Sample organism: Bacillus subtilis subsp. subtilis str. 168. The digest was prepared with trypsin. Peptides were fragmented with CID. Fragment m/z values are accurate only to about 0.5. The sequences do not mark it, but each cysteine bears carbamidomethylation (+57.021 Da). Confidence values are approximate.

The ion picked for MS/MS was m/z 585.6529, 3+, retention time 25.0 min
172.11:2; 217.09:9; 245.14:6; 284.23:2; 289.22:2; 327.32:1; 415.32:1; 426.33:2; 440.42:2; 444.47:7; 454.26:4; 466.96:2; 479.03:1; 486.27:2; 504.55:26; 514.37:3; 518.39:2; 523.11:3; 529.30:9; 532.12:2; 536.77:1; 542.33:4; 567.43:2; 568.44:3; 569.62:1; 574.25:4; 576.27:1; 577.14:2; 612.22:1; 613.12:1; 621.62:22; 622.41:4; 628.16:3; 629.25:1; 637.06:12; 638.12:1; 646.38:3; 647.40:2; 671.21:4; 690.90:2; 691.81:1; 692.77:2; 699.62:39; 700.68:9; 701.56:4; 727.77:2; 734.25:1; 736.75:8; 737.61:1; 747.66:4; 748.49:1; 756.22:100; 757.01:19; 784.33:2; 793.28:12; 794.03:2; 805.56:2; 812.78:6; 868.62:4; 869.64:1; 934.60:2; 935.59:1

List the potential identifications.
MIIGVPKEIKNNENR
Chance of being right: 0.99

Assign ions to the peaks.
y(13)++ = 756.22, y(12)++ = 699.62, y(13)+++ = 504.55, y(10)++ = 621.62, a(2) = 217.09, y(7)++ = 444.47, y(14)++ = 812.78, b(2) = 245.14, y(11)++ = 671.21, b(8) = 868.62, y(5) = 646.38, y(4) = 532.12, b(8) isotope = 869.64

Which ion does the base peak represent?
The identity of the m/z 756.22 peak is y(13)++: the last 13 residues (IGVPKEIKNNENR), charge 2+.